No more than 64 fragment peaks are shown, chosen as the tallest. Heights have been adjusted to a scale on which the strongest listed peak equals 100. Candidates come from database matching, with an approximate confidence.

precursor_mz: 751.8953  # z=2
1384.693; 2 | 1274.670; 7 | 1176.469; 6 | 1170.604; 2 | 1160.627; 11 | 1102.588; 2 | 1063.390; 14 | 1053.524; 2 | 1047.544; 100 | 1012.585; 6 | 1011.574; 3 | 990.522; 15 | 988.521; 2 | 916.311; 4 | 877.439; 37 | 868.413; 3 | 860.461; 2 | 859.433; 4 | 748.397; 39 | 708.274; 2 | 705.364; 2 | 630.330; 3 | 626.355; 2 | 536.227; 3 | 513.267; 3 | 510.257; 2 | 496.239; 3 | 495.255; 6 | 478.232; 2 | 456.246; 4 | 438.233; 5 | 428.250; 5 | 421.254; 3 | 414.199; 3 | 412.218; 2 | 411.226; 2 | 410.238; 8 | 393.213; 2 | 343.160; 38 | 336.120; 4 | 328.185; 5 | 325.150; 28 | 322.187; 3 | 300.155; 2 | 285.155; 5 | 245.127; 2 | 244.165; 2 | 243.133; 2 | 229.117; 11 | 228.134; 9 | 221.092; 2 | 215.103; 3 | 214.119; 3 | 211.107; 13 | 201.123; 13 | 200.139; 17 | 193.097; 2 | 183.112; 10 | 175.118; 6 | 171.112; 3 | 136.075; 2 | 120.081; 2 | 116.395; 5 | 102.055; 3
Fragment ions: y1 +R (175.118) | y2 +F (322.187) | y3 +V (421.254) | y6 +PTE (748.397) | y7 +E (877.439) | y8 +I (990.522) | y9 +G (1047.544) | y10 +I (1160.627) | y11 +N (1274.670) | b2 +EV (229.117) | b3 +N (343.160) | b4 +I (456.246) | b5 +G (513.267) | b6 +I (626.355) | y7-H2O (859.433) | b2-H2O (211.107) | b3-H2O (325.150) | b4-H2O (438.233) | b5-H2O (495.255) | b5-NH3 (496.239) | a1 (102.055) | a2 (201.123) | a4 (428.250) | internal IG (171.112) | internal NI-CO (200.139) | internal VN (214.119) | internal NI (228.134) | internal IE (243.133) | internal NIG (285.155) | internal GIE (300.155) | imm F (120.081)
Possible identities:
- EVNIGIEPTEVFR (0.99)
Precursor error: -1.1 ppm | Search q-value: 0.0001 | Source protein: malate dehydrogenase (NADP(+)) (MARPO_0031s0108, A0A2R6X7Q8) | Protein positions: 398-410 | Organism: Marchantia polymorpha | Observed mass: 1501.776 Da

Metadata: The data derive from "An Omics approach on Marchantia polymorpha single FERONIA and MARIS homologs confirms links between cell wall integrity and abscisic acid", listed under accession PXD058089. Taxonomy: Marchantia polymorpha. Conditions of this sample: run type: fraction series; material: thallus with rhizoids; pooled conditions: Tak-1, Tak-2, Mpfer-1, Mpmri-1; extract: strong cation exchange fractionation; fraction: SCX fraction 6. Enzymatic digestion was performed using trypsin. Run on Q Exactive Plus, fragmented with HCD.